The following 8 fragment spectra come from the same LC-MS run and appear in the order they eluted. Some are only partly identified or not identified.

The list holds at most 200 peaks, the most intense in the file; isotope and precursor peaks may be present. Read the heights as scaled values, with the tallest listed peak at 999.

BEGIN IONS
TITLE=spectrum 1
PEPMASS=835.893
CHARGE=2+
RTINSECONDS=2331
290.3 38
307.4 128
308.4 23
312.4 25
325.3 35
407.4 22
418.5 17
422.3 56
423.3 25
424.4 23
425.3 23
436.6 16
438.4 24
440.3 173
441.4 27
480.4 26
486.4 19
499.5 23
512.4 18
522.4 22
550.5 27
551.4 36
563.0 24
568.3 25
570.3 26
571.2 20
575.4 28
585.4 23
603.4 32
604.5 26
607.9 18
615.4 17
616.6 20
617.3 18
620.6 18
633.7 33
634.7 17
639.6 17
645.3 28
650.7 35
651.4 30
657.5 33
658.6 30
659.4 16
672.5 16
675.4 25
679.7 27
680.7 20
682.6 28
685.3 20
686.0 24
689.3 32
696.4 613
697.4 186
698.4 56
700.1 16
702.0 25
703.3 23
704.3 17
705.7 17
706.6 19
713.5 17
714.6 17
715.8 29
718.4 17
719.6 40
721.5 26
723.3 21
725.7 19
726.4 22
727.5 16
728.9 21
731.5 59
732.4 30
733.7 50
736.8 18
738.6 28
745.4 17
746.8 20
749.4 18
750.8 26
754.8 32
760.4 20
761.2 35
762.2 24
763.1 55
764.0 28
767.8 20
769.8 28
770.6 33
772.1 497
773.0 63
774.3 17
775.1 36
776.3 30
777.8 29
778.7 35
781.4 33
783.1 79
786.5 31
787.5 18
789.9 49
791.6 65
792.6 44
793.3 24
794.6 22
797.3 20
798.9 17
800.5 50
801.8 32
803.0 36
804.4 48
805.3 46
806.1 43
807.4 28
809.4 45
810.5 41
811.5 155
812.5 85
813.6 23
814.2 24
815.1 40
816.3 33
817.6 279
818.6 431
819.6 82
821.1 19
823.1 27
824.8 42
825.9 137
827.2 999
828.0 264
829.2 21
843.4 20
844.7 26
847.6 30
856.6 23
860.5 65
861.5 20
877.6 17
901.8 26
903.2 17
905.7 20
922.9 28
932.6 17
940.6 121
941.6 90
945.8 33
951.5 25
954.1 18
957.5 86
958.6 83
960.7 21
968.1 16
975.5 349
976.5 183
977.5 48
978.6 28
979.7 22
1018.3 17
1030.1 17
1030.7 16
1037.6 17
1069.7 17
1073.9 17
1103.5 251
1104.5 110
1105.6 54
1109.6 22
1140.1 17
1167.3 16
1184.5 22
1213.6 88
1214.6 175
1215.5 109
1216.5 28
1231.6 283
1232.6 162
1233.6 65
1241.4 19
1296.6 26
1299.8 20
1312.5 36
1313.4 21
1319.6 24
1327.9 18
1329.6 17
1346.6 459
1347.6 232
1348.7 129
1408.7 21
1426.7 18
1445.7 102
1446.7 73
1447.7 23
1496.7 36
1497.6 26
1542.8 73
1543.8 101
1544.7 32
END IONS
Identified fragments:
307.4  b3-H2O
325.3  b3
440.3  b4
441.4  b4 13C
522.4  y4
551.4  b5-NH3
568.3  b5
696.4  y5
697.4  y5 13C
731.5  b6
732.4  b6 13C
772.1  y12++
811.5  y6
812.5  y6 13C
827.2  parent-H2O++
860.5  b7
861.5  b7 13C
940.6  y7
941.6  y7 13C
957.5  b8-H2O
975.5  b8
976.5  b8 13C
1103.5  y8
1104.5  y8 13C
1213.6  y9-H2O
1214.6  y9-NH3
1215.5  y9-NH3 13C
1231.6  y9
1232.6  y9 13C
1346.6  y10
1347.6  y10 13C
1408.7  b11-NH3
1445.7  y11
1446.7  y11 13C
1496.7  b12
1497.6  b12 13C
1542.8  y12
Match: KPVDQYEDC(+71.04)YLAR (85%)
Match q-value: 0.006; Precursor neutral mass: 1669.771 Da; Residues whose order the peaks leave open: Y10-A12

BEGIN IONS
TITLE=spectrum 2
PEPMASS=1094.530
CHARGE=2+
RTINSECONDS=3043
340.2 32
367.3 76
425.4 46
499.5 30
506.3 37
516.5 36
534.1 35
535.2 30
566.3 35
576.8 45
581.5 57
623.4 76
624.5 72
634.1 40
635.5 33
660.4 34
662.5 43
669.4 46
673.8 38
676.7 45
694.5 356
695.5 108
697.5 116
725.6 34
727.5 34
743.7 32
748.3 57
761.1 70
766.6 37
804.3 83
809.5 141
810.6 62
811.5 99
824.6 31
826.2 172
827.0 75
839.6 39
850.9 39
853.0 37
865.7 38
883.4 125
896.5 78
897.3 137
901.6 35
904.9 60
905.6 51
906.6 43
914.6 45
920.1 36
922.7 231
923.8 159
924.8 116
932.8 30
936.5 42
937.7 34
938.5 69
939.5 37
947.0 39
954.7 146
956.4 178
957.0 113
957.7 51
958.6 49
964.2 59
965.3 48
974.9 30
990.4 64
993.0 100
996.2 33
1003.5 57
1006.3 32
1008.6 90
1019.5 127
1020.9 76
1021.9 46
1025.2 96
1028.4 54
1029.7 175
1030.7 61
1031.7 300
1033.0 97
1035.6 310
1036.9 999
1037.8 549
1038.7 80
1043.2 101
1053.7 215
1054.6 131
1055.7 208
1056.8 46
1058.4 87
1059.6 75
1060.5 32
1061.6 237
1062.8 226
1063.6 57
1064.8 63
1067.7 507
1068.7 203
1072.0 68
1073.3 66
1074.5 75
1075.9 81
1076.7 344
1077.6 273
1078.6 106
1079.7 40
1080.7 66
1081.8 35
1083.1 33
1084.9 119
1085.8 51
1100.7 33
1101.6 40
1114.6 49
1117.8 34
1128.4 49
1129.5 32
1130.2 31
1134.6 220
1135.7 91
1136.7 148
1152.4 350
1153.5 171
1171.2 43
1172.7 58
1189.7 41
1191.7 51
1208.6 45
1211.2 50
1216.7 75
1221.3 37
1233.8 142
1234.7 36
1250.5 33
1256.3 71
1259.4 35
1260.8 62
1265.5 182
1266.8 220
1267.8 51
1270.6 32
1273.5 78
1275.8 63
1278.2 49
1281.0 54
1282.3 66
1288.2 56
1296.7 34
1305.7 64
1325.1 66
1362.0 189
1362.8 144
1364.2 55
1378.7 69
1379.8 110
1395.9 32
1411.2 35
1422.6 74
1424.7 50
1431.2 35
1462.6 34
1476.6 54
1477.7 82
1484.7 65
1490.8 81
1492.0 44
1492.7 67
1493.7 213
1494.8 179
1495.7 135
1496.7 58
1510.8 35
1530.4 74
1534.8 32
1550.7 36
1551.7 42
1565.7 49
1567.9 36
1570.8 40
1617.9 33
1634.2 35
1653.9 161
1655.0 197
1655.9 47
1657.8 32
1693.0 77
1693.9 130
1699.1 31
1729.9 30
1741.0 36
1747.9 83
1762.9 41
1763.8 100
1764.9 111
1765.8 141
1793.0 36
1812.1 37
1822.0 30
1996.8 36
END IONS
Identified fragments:
367.3  y3
506.3  a5
534.1  b5
566.3  y5
623.4  y6
694.5  y7
695.5  y7 13C
697.5  b6
809.5  y8
810.6  y8 13C
811.5  b16++
826.2  b7
883.4  b8
922.7  y9
923.8  y9 13C
936.5  b9-H2O
1035.6  y10
1036.9  y20++
1053.7  b10
1054.6  b10 13C
1084.9  parent-H2O++
1134.6  y11
1135.7  y11 13C
1152.4  b11
1153.5  b11 13C
1233.8  y12
1234.7  y12 13C
1265.5  b12
1362.0  y14
1378.7  b13
1490.8  y15
1492.0  y15 13C
1493.7  b14
1494.8  b14 13C
1653.9  y16
1655.0  y16 13C
1693.0  b17
Match: DGSHHYEGAVVILDAGAQYGK via the M+1 peak (99%)
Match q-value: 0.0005; Precursor neutral mass: 2187.045 Da (M+1 peak); Residues whose order the peaks leave open: G2-H5, Y19-K21

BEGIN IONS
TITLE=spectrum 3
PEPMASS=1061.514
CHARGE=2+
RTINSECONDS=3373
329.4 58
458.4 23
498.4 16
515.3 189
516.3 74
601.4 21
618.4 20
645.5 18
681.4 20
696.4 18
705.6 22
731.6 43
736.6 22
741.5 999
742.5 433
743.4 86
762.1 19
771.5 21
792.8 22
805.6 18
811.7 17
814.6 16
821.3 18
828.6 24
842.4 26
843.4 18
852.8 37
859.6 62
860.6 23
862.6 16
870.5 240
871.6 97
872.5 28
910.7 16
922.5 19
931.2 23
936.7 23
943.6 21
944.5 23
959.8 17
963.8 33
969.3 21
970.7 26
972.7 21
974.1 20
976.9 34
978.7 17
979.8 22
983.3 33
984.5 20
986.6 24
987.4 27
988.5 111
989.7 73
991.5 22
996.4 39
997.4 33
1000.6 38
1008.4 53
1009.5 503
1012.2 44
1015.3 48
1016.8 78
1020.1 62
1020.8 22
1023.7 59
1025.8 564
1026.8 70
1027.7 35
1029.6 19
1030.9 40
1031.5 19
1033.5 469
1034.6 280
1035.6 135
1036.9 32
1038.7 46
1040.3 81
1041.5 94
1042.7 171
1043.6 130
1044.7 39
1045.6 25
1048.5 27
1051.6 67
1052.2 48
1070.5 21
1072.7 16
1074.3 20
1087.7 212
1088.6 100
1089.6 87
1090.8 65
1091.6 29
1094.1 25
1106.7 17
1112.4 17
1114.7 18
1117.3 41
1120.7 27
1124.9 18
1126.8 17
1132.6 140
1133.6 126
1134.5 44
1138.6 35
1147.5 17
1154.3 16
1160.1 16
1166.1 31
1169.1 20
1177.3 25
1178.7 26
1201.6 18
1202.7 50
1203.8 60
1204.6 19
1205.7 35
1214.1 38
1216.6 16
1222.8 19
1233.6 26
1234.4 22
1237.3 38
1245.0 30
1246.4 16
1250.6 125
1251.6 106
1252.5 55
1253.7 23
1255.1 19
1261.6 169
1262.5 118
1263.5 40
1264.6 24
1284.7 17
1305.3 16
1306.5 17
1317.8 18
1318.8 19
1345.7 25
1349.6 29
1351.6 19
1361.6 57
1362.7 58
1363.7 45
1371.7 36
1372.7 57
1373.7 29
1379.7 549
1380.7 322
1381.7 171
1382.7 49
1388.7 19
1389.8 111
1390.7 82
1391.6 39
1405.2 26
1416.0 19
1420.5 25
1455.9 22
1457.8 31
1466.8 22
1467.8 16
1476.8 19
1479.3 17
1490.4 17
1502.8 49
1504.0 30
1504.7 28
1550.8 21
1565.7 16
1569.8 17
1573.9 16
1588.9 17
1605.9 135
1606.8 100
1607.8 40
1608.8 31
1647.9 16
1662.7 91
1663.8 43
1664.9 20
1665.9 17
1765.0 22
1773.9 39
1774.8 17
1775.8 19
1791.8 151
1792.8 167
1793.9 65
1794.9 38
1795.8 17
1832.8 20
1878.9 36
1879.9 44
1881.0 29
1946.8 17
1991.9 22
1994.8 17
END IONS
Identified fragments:
458.4  b4
515.3  y4
516.3  y4 13C
601.4  b5-NH3
618.4  b5
741.5  y6
742.5  y6 13C
842.4  b7-NH3
843.4  b7-NH3 13C
859.6  b7
860.6  b7 13C
870.5  y7
871.6  y7 13C
988.5  b8
1033.5  y8
1034.6  y8 13C
1070.5  b9-NH3
1087.7  b9
1088.6  b9 13C
1132.6  y9
1133.6  y9 13C
1233.6  b10-NH3
1234.4  b10-NH3 13C
1250.6  b10
1251.6  b10 13C
1261.6  y10
1262.5  y10 13C
1361.6  b11-H2O
1362.7  b11-NH3
1363.7  b11-NH3 13C
1371.7  y11-H2O
1372.7  y11-NH3
1373.7  y11-NH3 13C
1379.7  b11
1380.7  b11 13C
1389.8  y11
1390.7  y11 13C
1502.8  y12
1504.0  y12 13C
1605.9  b13
1606.8  b13 13C
1662.7  y13
1663.8  y13 13C
1791.8  y14
1792.8  y14 13C
1878.9  y15
1879.9  y15 13C
1991.9  y16
Match: KLSEC(+57.02)LQEVYEPEWPGR via the M+2 peak (99%)
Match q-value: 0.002; Precursor neutral mass: 2121.013 Da (M+2 peak); Residues whose order the peaks leave open: P12-E13, W14-R17

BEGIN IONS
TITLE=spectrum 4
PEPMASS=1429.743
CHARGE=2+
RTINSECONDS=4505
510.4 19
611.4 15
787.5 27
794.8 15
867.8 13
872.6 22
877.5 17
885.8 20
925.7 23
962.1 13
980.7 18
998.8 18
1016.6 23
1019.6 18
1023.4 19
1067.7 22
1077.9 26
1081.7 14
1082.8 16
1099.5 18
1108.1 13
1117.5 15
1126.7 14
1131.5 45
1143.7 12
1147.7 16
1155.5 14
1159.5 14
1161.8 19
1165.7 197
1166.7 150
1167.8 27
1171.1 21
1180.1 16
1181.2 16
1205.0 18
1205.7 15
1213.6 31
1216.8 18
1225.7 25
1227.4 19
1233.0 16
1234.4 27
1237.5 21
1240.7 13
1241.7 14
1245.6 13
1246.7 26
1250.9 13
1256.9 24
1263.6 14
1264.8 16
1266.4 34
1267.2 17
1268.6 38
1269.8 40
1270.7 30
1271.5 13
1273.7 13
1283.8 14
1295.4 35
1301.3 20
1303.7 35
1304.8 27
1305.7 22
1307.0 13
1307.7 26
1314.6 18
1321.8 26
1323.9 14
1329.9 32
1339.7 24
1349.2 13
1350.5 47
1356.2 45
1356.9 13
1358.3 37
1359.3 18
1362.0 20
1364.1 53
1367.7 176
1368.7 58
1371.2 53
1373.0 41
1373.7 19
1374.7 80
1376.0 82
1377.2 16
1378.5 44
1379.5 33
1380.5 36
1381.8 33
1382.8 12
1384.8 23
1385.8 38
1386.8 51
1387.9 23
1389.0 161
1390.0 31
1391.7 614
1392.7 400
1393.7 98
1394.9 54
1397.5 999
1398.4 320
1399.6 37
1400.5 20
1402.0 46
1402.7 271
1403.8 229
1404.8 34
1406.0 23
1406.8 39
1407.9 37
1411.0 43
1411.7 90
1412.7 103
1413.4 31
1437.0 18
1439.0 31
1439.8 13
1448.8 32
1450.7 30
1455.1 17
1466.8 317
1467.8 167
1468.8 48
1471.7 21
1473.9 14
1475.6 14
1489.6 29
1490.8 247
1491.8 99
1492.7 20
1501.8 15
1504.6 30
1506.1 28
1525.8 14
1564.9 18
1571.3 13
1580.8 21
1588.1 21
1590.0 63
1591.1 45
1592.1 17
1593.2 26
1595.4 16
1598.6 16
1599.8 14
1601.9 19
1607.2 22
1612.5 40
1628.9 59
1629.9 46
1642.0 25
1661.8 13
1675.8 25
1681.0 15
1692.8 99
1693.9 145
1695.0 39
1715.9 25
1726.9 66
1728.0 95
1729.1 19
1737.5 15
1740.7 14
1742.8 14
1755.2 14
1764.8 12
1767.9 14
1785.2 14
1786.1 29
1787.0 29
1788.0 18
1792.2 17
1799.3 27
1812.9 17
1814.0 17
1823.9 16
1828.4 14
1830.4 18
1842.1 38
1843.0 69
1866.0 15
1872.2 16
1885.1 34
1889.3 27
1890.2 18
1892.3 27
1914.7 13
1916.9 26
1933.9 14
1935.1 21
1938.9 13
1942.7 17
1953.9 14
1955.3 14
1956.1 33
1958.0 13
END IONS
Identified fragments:
1016.6  b11
1131.5  b12
1165.7  y11
1166.7  y11 13C
1268.6  b13
1339.7  a14
1367.7  b14
1368.7  b14 13C
1374.7  y13-NH3
1391.7  y13
1392.7  y13 13C
1448.8  b15-H2O
1466.8  b15
1467.8  b15 13C
1490.8  y14
1491.8  y14 13C
1692.8  b17
1726.9  y16
Match: AALAGGTTM(+15.99)IIDHVVPEPGSSLLTSFEK via the M+1 peak (90%)
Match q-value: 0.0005; Precursor neutral mass: 2857.471 Da (M+1 peak); Residues whose order the peaks leave open: A1-I11, P16-E17, P18-K28

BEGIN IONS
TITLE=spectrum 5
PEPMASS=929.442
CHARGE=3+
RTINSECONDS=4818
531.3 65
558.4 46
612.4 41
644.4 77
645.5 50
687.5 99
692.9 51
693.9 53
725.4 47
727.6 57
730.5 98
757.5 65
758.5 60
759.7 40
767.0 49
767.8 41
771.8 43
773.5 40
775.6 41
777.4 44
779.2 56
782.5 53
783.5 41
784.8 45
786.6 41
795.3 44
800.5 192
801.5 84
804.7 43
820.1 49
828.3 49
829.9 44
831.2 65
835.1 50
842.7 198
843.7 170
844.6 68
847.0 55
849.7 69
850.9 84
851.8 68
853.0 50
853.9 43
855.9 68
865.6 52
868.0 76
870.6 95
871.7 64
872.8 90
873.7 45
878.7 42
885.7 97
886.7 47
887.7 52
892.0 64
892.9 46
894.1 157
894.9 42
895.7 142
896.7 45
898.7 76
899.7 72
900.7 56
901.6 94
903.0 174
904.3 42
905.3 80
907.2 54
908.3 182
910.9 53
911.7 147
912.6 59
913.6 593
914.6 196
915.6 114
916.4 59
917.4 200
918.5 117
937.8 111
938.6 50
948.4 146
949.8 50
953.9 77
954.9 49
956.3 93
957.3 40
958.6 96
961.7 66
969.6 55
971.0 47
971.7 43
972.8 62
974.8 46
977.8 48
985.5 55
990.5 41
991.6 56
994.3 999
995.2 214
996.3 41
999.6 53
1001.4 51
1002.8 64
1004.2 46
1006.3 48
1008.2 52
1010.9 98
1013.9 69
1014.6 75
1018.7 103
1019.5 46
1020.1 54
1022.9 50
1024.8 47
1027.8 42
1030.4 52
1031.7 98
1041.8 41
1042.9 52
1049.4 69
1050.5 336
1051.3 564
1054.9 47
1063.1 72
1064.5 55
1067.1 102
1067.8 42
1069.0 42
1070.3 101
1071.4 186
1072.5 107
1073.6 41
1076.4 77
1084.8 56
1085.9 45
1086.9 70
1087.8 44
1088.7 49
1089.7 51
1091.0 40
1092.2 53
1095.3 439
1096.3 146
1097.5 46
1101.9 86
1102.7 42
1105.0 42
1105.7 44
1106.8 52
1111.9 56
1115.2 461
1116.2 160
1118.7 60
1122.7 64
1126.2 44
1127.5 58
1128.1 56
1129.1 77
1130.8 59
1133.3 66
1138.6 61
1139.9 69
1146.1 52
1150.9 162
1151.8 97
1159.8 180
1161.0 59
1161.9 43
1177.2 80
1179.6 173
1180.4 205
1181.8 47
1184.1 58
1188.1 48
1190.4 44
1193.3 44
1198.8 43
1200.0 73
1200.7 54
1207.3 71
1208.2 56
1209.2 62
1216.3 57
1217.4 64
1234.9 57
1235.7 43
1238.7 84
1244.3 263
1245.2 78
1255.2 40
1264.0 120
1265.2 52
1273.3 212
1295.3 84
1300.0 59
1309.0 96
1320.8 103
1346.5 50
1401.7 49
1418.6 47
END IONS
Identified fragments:
558.4  b5
687.5  b6
730.5  y12++
800.5  b7
801.5  b7 13C
913.6  b8
914.6  b8 13C
937.8  y16++
958.6  y8
994.3  y17++
1050.5  y18++
1115.2  y19++
1179.6  y20++
1244.3  y21++
1309.0  y22++
Match: GIEEEEILPGFILC(+57.02)DLN(+0.98)NLC(+57.02)HSGR (60%); or GIEEEEILPGFILC(+57.02)DLNN(+0.98)LC(+57.02)HSGR (35%)
Precursor neutral mass: 2785.304 Da

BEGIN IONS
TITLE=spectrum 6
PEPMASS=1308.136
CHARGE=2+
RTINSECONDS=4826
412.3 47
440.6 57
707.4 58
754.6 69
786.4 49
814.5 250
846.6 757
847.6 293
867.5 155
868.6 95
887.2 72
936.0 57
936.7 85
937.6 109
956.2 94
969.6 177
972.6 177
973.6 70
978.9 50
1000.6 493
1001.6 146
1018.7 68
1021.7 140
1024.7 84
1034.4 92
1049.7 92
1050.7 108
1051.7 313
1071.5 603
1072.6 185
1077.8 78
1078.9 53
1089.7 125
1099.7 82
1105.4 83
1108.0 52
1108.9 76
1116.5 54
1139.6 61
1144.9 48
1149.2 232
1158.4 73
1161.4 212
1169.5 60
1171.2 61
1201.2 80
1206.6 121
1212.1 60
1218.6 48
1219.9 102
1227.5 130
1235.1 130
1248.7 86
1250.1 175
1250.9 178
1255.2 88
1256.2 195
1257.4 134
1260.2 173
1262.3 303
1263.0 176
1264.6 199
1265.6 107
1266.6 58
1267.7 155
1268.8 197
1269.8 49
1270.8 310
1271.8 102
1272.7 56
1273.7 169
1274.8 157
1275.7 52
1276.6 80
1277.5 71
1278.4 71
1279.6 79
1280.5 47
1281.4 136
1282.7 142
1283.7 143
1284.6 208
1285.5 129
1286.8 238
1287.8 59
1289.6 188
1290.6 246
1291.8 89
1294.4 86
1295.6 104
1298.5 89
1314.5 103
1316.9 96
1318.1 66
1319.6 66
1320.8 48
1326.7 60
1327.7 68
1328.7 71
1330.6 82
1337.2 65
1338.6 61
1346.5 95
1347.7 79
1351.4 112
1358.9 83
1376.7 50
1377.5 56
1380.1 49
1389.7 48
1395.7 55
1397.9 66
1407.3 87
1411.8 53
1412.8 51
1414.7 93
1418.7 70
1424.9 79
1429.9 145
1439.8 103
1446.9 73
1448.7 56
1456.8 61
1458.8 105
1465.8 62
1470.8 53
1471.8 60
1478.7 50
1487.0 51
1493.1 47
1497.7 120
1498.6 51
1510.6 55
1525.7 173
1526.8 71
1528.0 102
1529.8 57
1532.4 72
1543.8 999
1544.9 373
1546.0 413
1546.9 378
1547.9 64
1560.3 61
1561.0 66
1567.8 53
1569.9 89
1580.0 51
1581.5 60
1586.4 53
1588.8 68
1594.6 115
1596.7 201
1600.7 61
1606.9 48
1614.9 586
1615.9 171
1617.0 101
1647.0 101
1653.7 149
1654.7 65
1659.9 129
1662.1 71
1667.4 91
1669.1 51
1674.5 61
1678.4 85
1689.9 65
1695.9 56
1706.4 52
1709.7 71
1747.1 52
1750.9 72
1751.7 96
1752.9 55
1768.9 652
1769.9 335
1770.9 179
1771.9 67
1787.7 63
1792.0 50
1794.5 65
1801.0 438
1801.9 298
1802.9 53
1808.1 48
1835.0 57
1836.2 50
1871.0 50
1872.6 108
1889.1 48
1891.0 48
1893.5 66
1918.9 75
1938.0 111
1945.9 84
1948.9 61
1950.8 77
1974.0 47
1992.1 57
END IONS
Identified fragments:
786.4  a7
814.5  b7
846.6  y7
847.6  y7 13C
969.6  y17++
1000.6  b8 or y9-H2O
1018.7  y9
1071.5  b9
1089.7  y10
1099.7  y19++
1149.2  y20++
1206.6  y21++
1218.6  y11
1250.1  y22++
1267.7  b11
1446.9  y13
1497.7  a13
1525.7  b13
1543.8  y14
1544.9  y14 13C
1596.7  b14
1614.9  y15
1615.9  y15 13C
1653.7  b15
1654.7  b15 13C
1750.9  b16-H2O
1751.7  b16-H2O 13C
1768.9  b16
1769.9  b16 13C
1801.0  y16
1801.9  y16 13C
1938.0  y17
1948.9  b18-H2O
Match: DSDVFLHWAPVEEAGDPTQILFK via the M+1 peak (99%)
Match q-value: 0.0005; Precursor neutral mass: 2614.257 Da (M+1 peak); Residues whose order the peaks leave open: F5-L6, P17-K23

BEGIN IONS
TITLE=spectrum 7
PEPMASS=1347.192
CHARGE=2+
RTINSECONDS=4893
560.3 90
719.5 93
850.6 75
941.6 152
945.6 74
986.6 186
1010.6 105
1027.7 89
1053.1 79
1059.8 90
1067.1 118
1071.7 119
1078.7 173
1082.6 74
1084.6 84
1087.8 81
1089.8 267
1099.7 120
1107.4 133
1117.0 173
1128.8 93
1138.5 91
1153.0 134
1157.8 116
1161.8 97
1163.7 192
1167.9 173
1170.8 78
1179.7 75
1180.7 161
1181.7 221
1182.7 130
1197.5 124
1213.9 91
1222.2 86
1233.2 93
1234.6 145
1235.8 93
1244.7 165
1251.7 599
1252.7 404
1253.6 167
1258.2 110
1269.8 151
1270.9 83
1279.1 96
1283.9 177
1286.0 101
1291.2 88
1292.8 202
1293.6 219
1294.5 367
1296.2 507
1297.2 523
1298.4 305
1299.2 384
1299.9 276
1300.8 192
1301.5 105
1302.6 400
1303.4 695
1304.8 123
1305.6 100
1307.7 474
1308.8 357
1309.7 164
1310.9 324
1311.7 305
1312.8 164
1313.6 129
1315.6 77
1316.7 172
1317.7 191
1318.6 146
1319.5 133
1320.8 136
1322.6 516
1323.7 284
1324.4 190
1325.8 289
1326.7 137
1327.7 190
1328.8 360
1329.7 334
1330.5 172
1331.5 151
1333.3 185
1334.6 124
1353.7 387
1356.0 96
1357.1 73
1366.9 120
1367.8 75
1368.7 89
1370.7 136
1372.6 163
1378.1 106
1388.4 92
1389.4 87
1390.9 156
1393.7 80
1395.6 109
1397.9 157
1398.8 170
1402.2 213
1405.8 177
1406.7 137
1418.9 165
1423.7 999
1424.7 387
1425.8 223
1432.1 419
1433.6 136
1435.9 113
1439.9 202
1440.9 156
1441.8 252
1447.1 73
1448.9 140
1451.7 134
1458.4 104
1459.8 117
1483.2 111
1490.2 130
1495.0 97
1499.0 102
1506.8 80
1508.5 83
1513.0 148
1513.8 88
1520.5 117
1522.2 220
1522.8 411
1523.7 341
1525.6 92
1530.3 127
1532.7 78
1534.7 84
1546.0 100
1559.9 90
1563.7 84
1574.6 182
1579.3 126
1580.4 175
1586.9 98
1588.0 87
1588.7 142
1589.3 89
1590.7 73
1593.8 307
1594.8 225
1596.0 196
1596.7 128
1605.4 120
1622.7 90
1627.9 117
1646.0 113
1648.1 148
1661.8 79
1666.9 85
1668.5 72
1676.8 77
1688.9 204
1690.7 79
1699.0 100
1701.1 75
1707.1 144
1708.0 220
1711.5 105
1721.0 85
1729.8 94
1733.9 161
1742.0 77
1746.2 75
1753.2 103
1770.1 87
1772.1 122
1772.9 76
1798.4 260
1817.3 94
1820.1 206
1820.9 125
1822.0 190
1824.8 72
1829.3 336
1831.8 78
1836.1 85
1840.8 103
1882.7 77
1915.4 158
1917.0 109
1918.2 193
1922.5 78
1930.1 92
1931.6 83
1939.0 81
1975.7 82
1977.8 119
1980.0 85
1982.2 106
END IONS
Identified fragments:
719.5  y7
850.6  y8
986.6  b9
1071.7  a10
1082.6  b10-NH3
1099.7  b10
1170.8  b11
1180.7  y11
1251.7  y12
1252.7  y12 13C
1269.8  b12
1270.9  b12 13C
1322.6  y13
1323.7  y13 13C
1370.7  b13
1423.7  y14
1424.7  y14 13C
1441.8  b14
1513.0  b15
1522.8  y15
1523.7  y15 13C
1593.8  y16
1594.8  y16 13C
1707.1  y17
1820.1  y18
1820.9  y18 13C
1824.8  b18-H2O
Match: FISNPNSIILAVTAANTDMATSEALK via the M+1 peak (65%); or FISNPNSIILAVTAAN(+0.98)TDMATSEALK (15%)
Precursor neutral mass: 2692.369 Da (M+1 peak)

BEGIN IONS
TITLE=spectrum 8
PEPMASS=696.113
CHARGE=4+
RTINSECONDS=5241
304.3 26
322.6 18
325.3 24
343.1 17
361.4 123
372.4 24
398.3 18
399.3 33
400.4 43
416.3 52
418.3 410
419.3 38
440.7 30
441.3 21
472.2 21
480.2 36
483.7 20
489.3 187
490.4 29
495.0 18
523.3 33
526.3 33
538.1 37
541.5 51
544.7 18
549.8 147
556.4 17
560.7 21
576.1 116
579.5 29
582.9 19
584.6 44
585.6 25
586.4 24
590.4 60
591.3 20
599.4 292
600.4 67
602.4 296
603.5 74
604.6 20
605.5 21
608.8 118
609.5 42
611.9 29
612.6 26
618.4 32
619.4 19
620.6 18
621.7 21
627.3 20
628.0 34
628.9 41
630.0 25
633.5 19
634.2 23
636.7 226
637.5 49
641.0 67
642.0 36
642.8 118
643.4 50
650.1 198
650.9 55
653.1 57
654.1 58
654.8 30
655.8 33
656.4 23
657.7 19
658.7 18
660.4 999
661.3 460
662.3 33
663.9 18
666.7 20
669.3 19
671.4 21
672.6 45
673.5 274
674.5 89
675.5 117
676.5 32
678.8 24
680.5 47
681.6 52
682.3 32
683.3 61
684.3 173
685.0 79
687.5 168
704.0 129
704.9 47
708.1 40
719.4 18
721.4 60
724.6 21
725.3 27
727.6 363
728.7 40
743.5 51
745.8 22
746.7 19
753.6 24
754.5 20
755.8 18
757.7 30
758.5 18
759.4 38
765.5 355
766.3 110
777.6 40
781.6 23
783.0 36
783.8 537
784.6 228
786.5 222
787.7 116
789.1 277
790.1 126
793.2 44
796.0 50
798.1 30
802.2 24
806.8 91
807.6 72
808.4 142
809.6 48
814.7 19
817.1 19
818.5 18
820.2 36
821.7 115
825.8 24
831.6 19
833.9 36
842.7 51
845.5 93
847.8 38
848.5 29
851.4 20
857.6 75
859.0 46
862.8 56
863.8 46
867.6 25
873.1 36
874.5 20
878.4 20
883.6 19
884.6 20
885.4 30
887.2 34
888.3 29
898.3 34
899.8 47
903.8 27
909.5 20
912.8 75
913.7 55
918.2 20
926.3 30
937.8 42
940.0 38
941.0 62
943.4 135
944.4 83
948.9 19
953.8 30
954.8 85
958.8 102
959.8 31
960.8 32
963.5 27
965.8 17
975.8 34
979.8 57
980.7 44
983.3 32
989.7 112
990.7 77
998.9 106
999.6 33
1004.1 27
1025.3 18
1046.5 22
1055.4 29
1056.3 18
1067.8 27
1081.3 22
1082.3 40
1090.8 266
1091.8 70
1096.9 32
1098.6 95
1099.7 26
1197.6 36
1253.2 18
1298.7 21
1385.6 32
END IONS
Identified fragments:
361.4  y3
416.3  b4
418.3  y4
419.3  y4 13C
489.3  y5
490.4  y5 13C
549.8  b10++
599.4  b11++
602.4  y6
603.5  y6 13C
673.5  y7
674.5  y7 13C
786.5  y8
787.7  y8 13C
806.8  b15++
857.6  y9
989.7  b19-H2O++
998.9  b19++
1090.8  b21++
1098.6  b10
1099.7  b10 13C
1197.6  b11
1298.7  b12
1385.6  b13
Match: N(+0.98)DANPETHAFVTSPEIVTALAIAGTLK (70%); or NDAN(+0.98)PETHAFVTSPEIVTALAIAGTLK (30%)
Precursor neutral mass: 2780.423 Da

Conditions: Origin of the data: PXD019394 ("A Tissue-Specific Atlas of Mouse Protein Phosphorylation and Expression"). The sample originates from Mus musculus. Conditions of this sample: run type: fraction series; material: brain; extract: whole proteome, in-gel tryptic digest; fraction: 6. Digested with trypsin. Spectra were recorded on LTQ Orbitrap using CID fragmentation. The fragment scans are low resolution (about ±0.5 m/z).